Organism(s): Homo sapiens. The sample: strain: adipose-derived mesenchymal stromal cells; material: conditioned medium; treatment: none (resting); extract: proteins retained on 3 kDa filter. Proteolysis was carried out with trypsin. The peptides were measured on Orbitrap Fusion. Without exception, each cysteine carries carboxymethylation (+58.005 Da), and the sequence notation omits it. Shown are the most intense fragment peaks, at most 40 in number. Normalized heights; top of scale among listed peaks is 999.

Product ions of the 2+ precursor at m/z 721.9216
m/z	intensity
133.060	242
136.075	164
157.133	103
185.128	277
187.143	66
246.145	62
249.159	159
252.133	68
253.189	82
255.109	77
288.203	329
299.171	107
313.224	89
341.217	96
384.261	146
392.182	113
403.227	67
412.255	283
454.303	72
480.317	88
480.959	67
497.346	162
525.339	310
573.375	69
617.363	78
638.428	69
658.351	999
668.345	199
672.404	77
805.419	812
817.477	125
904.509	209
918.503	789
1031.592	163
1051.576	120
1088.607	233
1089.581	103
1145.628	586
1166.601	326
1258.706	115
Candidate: IALGGLLFPASN[Deamidated]LR - almost certain, 99%
Mods: deamidation on N12
Formula: C67H111N17O18
Mass error: -0.5 ppm
Intensity explained: 68%
Cleavages seen: 9 of 13
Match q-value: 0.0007
From protein: Sex hormone-binding globulin (SHBG, P04278)
Position in protein: 170-183
Residues the ladder does not order: I1-A2, P9-S11, L13-R14
Fragment ions:
m/z 658.351: y6
m/z 805.419: y7
m/z 918.503: y8
m/z 1145.628: y11
m/z 288.203: y2
m/z 525.339: b6
m/z 412.255: b5
m/z 185.128: b2
m/z 1088.607: y10
m/z 1031.592: y9
m/z 497.346: a6
m/z 384.261: a5
m/z 1258.706: y12
m/z 299.171: ALGG internal
m/z 157.133: a2
m/z 341.217: LGGL internal
m/z 638.428: b7
m/z 403.227: y3